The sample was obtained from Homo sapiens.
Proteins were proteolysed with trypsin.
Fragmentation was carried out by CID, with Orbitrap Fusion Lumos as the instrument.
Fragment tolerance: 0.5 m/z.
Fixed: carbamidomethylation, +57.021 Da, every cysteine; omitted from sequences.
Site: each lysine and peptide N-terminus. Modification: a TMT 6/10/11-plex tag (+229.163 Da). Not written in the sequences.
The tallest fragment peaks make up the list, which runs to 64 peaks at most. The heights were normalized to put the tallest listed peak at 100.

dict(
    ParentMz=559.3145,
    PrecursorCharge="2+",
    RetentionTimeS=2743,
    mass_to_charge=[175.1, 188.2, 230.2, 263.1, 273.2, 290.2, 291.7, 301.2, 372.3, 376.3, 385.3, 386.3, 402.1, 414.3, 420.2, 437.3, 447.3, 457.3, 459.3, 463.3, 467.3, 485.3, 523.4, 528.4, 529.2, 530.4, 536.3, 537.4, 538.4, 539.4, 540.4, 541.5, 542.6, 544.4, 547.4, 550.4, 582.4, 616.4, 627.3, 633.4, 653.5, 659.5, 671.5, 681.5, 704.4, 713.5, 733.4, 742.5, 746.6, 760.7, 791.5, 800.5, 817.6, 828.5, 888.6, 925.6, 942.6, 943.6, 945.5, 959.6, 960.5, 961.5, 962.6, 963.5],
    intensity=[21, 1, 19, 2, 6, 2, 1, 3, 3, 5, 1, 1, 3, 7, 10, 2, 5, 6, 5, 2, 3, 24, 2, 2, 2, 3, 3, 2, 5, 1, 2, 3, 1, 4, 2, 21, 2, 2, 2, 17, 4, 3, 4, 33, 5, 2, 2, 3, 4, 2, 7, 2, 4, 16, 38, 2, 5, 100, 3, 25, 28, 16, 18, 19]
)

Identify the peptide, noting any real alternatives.
PSAPVFDR
Conf.: secure

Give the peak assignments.
175.1 [y1] | 273.2 [y2-NH3] | 290.2 [y2] | 414.3 [b2] | 420.2 [y3-NH3] | 437.3 [y3] | 457.3 [a3] | 467.3 [b3-H2O] | 485.3 [b3] | 536.3 [y4] | 550.4 [p-H2O²⁺] | 582.4 [b4] | 633.4 [y5] | 653.5 [a5] | 681.5 [b5] | 704.4 [y6] | 791.5 [y7] | 800.5 [a6] | 828.5 [b6] | 943.6 [b7]

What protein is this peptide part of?
Protein virilizer homolog (VIRMA, Q69YN4), residues 79 to 86.